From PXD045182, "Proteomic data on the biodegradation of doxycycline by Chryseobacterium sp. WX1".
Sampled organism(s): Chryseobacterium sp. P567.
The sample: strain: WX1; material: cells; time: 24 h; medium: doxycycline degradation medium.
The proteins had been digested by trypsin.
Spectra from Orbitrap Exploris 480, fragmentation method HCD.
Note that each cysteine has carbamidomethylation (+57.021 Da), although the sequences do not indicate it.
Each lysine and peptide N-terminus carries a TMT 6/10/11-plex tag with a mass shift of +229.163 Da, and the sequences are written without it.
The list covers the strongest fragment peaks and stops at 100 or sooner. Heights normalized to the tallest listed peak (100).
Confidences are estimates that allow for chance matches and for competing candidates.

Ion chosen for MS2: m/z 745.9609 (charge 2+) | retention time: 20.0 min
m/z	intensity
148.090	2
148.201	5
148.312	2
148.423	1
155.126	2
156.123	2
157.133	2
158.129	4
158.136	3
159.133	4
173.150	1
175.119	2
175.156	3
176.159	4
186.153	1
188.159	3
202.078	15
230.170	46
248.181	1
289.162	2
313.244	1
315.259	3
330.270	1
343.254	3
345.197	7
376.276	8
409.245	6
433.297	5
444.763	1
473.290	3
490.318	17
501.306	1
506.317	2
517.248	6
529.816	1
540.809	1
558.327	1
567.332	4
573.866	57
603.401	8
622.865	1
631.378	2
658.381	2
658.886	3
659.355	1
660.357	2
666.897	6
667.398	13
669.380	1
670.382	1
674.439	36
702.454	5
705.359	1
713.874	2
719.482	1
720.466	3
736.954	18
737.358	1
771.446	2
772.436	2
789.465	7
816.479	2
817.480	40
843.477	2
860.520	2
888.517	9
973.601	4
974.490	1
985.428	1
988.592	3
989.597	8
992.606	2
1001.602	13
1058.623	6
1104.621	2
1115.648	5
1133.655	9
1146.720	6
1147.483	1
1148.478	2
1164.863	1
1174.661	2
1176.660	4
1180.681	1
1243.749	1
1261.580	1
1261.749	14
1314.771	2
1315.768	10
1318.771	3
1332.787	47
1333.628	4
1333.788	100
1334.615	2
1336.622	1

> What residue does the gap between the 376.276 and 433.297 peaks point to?
Measured gap 57.021 versus residue mass 57.021: a match to glycine (G).

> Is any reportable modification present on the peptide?
No, nothing to report.

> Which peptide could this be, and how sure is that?
DKDALGGK, 0.99

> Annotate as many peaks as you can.
- whole tag, 230.170
- b1, 345.197
- y1, 376.276
- y2, 433.297
- b4²⁺, 444.763
- y3-NH3, 473.290
- y3, 490.318
- b5²⁺, 501.306
- b6²⁺, 529.816
- b7²⁺, 558.327
- y7²⁺, 573.866
- y4, 603.401
- y5, 674.439
- b2, 702.454
- prec-H2O²⁺, 736.954
- y6-NH3, 772.436
- y6, 789.465
- b3, 817.480
- a4, 860.520
- b4, 888.517
- a5, 973.601
- b5, 1001.602
- b6, 1058.623
- b7, 1115.648
- y7, 1146.720

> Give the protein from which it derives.
Tetratricopeptide repeat protein (EU348_18265, A0A411DRL9, Chryseobacterium indologenes), residues 87 to 94.

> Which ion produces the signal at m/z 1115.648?
m/z 1115.648 is labelled b7, which refers to the first 7 residues (DKDALGG), charge 1+.

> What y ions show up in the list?
y1, y2, y3, y4, y5, y6 and y7.